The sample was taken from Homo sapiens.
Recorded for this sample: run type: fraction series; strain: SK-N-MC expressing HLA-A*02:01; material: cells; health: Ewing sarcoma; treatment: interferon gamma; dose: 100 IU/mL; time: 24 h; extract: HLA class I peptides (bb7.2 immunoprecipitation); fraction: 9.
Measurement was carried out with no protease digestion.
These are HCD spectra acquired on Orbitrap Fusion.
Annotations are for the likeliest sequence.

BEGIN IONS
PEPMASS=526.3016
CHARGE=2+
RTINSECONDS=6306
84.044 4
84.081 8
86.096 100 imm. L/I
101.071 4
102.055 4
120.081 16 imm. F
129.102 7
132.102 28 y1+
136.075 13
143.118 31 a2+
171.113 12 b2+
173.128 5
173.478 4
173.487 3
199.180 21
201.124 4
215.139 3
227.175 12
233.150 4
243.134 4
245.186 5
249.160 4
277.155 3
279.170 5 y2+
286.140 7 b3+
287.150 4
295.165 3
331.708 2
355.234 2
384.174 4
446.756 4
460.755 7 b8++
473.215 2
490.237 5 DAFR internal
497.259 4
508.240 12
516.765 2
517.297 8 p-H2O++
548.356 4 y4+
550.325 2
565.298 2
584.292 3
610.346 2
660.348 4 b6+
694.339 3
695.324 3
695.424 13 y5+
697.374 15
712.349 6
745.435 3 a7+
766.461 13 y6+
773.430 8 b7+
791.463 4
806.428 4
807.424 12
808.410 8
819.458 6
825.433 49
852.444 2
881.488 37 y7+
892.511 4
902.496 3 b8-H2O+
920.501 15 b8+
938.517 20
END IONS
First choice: GLDAFRIFL (high)
Formula: C51H78N12O12
Precursor error: +2.3 ppm
Share of listed intensity explained: 52%
Organism: Homo sapiens
Precursor neutral mass: 1050.589 Da